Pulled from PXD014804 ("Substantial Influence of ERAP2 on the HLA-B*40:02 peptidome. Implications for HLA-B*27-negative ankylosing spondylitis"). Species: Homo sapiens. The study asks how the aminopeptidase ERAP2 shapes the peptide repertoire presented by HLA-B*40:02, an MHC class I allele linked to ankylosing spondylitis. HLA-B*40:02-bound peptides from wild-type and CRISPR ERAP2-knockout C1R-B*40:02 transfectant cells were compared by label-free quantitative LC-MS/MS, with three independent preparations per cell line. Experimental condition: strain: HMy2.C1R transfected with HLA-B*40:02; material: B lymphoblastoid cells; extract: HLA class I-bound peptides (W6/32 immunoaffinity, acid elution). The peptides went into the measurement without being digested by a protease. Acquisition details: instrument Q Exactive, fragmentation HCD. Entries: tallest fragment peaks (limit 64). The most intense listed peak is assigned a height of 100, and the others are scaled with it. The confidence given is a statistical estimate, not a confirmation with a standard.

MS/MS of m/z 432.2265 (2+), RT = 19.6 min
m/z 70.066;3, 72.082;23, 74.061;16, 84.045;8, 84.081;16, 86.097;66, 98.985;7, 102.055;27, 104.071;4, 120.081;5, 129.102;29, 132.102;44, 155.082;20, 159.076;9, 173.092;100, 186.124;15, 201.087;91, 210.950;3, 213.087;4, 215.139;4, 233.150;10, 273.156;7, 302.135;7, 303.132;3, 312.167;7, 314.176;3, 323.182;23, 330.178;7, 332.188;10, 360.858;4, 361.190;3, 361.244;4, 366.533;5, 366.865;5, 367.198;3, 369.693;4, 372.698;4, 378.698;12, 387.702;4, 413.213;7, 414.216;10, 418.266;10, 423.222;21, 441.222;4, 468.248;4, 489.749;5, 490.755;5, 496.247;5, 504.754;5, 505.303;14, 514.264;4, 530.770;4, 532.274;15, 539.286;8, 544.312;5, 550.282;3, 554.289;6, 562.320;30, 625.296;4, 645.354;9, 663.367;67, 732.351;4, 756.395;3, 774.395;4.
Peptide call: AETGSGKTL - 99%
Mass error: -1.3 ppm | Explained intensity: 72% | Backbone bonds with an ion: 7 of 8 | Observed mass: 862.438 Da | Stretches of unproven order: A1-E2
Identified fragments:
74.061,Imm-T
84.045,Imm-E-H2O
84.081,Imm-K-NH3
86.097,Imm-L/I
102.055,Imm-E
132.102,y1
159.076,internal-TG
173.092,a2
186.124,internal-GK
201.087,b2
215.139,y2-H2O
233.150,y2
273.156,internal-SGK
302.135,b3
303.132,internal-TGSG
323.182,y7-H2O^2+
330.178,internal-GSGK
332.188,y7^2+
361.244,y3
387.702,y8-H2O^2+
418.266,y4
423.222,precursor-H2O^2+
505.303,y5
544.312,y6-H2O
562.320,y6
645.354,y7-H2O
663.367,y7
732.351,b8
774.395,y8-H2O